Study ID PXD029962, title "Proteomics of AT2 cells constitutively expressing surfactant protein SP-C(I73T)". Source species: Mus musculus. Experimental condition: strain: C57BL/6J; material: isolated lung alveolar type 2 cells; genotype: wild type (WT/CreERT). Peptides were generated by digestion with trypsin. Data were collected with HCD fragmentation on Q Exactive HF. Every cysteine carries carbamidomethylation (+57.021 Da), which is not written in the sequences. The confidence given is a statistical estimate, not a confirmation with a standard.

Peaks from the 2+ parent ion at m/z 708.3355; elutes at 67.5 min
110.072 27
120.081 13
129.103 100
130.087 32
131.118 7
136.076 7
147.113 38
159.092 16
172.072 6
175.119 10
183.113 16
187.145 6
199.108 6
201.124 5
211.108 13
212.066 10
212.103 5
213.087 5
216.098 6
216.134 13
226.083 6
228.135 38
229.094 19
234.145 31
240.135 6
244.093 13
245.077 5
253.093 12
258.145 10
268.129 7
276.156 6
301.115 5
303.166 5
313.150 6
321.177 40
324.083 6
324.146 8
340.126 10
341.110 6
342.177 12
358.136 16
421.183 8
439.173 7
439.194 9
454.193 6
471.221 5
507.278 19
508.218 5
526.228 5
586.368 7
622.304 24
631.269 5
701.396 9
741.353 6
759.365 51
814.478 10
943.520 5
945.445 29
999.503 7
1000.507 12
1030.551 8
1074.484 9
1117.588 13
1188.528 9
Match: INNEWHDSVSSK
Reliability: confident
Could also be: none
Calculated monoisotopic mass: 1414.6477 Da | Precursor mass error: +6.2 ppm | Intensity explained: 72% | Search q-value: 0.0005 | Source protein: Aldehyde dehydrogenase, cytosolic 1 (Aldh1a7, O35945) | Protein positions: 25-36 | Protein's organism: Mus musculus | Neutral mass: 1414.656 Da | Cleavage: one end was not made by the enzyme | Residues the ladder does not order: I1-N2, S8-V9
Marked peaks: 110.072 [immonium H]; 129.103 [y1-H2O]; 130.087 [y1-NH3]; 147.113 [y1]; 159.092 [immonium W]; 211.108 [b2-NH3]; 216.098 [int(NE-CO)]; 216.134 [y2-H2O]; 226.083 [int(NE-H2O)]; 228.135 [b2]; 229.094 [int(NN)]; 234.145 [y2]; 244.093 [int(NE)]; 253.093 [int(HD)]; 303.166 [y3-H2O]; 321.177 [y3]; 324.146 [int(WH)]; 340.126 [int(HDS)]; 342.177 [b3]; 358.136 [int(NNE)]; 439.173 [int(WHD)]; 439.194 [int(HDSV)]; 454.193 [b4-NH3]; 471.221 [b4]; 507.278 [y5]; 622.304 [y6]; 741.353 [y7-H2O]; 759.365 [y7]; 945.445 [y8]; 1074.484 [y9]; 1188.528 [y10]